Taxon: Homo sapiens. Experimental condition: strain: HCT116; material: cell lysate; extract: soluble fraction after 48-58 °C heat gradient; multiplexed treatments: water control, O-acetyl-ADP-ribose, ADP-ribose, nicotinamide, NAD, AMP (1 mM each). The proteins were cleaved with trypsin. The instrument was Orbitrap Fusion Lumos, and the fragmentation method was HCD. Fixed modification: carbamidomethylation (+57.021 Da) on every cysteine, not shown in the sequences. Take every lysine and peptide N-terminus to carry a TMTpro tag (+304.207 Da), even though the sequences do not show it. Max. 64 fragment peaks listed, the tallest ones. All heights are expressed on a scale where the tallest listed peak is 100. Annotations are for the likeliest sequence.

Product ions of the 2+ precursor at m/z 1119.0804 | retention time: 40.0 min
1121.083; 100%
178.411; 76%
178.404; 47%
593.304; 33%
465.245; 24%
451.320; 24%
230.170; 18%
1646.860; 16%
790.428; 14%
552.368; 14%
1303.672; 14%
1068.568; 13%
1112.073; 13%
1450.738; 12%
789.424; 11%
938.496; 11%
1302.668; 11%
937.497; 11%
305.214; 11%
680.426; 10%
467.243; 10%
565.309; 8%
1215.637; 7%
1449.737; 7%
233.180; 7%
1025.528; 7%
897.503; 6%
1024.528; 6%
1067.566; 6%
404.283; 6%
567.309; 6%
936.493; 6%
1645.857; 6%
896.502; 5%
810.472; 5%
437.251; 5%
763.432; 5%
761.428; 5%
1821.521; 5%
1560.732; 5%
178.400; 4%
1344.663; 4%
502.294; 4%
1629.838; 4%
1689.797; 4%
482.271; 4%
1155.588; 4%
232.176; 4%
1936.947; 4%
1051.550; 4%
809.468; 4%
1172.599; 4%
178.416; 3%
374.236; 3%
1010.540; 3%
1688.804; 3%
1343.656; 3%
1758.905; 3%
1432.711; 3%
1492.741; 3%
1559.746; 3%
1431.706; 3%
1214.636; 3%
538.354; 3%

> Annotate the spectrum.
451.320 is y1 +K, 552.368 is y2 +T, 680.426 is y3 +Q, 809.468 is y4 +E, 896.502 is y5 +S, 1010.540 is y6 +N, 1067.566 is y7 +G, 1214.636 is y8 +F, 465.245 is b1 +C, 593.304 is b2 +Q, 789.424 is b4 +PV, 936.493 is b5 +F, 1431.706 is y10-NH3, 437.251 is a1, 565.309 is a2, 761.428 is a4, 305.214 is cleaved tag, 1432.711 is y10-NH3 isotope

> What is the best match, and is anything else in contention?
* CQPVFSFGNSEQTK (99%)

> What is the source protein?
Nuclear pore complex protein Nup153 (NUP153, P49790), residues 1129 to 1142.

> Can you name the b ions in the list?
b1, b2, b4 and b5.